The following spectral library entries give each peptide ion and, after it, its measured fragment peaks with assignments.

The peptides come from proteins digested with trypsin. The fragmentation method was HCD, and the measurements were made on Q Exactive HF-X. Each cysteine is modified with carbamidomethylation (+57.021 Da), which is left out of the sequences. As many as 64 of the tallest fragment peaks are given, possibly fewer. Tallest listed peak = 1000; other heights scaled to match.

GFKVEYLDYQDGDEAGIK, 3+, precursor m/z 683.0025
101.073  46 = immonium Q
120.082  158 = immonium F
129.104  103 = y1-H2O+
130.088  30 = y1-NH3+
136.078  297 = immonium Y
147.114  65 = y1+
159.094  17
175.122  14
177.105  33 = a2+
181.099  23
183.115  15
183.152  23
201.125  41
211.147  27
226.122  46
229.122  20
244.096  22
249.163  52
251.106  41
260.200  32 = y2+
279.102  17
282.184  16
292.133  27
300.920  26
309.185  1000
317.222  27 = y3+
388.259  35 = y4+
392.186  25 = internal VEY
407.160  18 = internal DYQ
407.272  14
432.267  29 = b4+
457.720  24 = y9-H2O++
517.305  32 = y5+
520.280  17 = internal KVEY
561.311  46 = b5+
566.334  18
569.283  29
590.674  73
618.308  28
626.822  285
633.361  20
674.832  17
676.335  46
689.354  108 = y7+
724.375  65 = b6+
748.391  20
751.927  15
804.383  195 = y8+
823.410  32
827.440  20
833.488  15
837.457  30 = b7+
885.509  39
915.418  60 = y9-NH3+
932.444  44 = y9+
951.465  20
952.487  98 = b8+
956.487  24
1027.520  81
1066.494  36
1095.516  18 = y10+
1155.580  35
1210.529  20 = y11+
1252.610  15
Probability: 99%

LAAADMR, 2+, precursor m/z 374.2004
112.088  22 = immonium R-NH3
115.088  72 = internal AA-CO
120.083  108
124.041  30
125.036  26
129.104  353
130.088  138
142.063  64
143.083  65 = internal AA
147.115  212
157.136  658 = a2+
167.048  66
170.058  26
175.121  79 = y1+
184.074  140
185.131  486 = b2+
195.043  59
212.069  83
216.967  47
222.090  32
229.097  27
233.132  71
240.161  32
254.159  27
256.168  51 = b3+
258.111  42 = internal AAD
276.173  25
289.136  45 = y2-NH3+
294.185  133
297.833  26
299.158  32
300.920  35
306.163  1000 = y2+
310.180  49
313.202  58
318.159  41
324.163  397
324.498  367
324.832  96
339.148  22
339.705  34
369.191  24
397.220  56
402.713  23
404.167  28 = y3-NH3+
405.219  26
407.235  102
410.257  30
418.686  24
421.191  106 = y3+
443.749  71
445.746  180
452.270  23
480.263  50
492.229  188 = y4+
521.794  53
546.240  29 = y5-NH3+
563.268  959 = y5+
569.314  31
597.307  116
608.359  36
634.306  671 = y6+
636.356  134
744.378  41
Probability: 99%

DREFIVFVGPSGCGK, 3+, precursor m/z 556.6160
101.073  115
102.057  75 = immonium E
110.073  76
120.083  1000 = immonium F
127.088  85 = internal GP-CO
129.068  65
129.104  174 = y1-H2O+
130.088  81 = y1-NH3+
136.077  96
147.115  134 = y1+
155.084  63 = internal GP
159.115  541
185.167  111 = internal IV-CO
187.110  357 = y2-NH3+
199.183  76
203.124  102
213.162  84 = internal IV
215.142  68
219.152  166 = internal VF-CO
239.117  94
243.136  72
247.147  88 = internal VF
276.646  84
286.180  131
303.143  323 = y6++
310.153  68
321.181  97
331.653  87 = y7++
364.171  79 = y3+
374.144  94
394.184  62
406.237  81
421.192  175 = y4+
423.240  251
434.267  87
438.236  404
487.228  112
508.225  264 = y5+
533.338  87
548.253  116 = b4+
552.285  286 = y11-NH3++
569.315  101
600.315  68
605.279  554 = y6+
633.347  67 = a5+
644.296  62 = y7-H2O+
661.339  424 = b5+
662.302  988 = y7+
680.345  507
696.402  280
732.413  149 = a6+
760.408  751 = b6+
761.393  367
793.435  83
811.467  257
823.411  118
827.444  288
875.465  463
879.485  148 = a7+
907.479  634 = b7+
926.513  339
978.558  60 = a8+
1006.549  69 = b8+
1063.567  57 = b9+
Probability: 90%

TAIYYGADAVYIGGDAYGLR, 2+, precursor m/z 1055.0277
117.170  69
120.083  67
129.104  133
136.078  229 = immonium Y
147.115  142
173.095  288 = b2+
175.121  141 = y1+
235.110  133 = internal AY
241.159  70
286.180  578 = b3+
293.115  93
299.144  84 = internal YY-CO
300.937  142
327.139  80 = internal YY
345.228  118 = y3+
404.225  91
407.161  83 = internal YGAD
421.249  126 = a4+
431.237  70 = b4-H2O+
446.219  94
449.247  210 = b4+
481.216  74
492.226  76
499.226  62
503.193  76
508.297  67 = y4+
570.217  95
577.275  89
579.333  277 = y5+
584.316  73 = a5+
594.302  66 = b5-H2O+
612.313  62 = b5+
614.850  60
651.322  72 = b6-H2O+
694.362  61 = y6+
740.342  96
751.385  178 = y7+
759.409  69
808.404  801 = y8+
921.491  390 = y9+
926.439  107 = b9+
939.538  71
1025.513  74 = b10+
1045.558  127
1046.523  84 = parent-NH3++
1084.557  1000 = y10+
1119.553  75
1183.621  355 = y11+
1228.696  78
1254.666  294 = y12+
1266.634  74
1315.665  72
1316.649  165
1362.752  61
1363.762  78
1364.770  79
1369.693  308 = y13+
1388.705  79
1394.693  82
1440.722  142 = y14+
1441.745  62
1497.754  604 = y15+
1551.766  75
1660.809  258 = y16+
Probability: 90%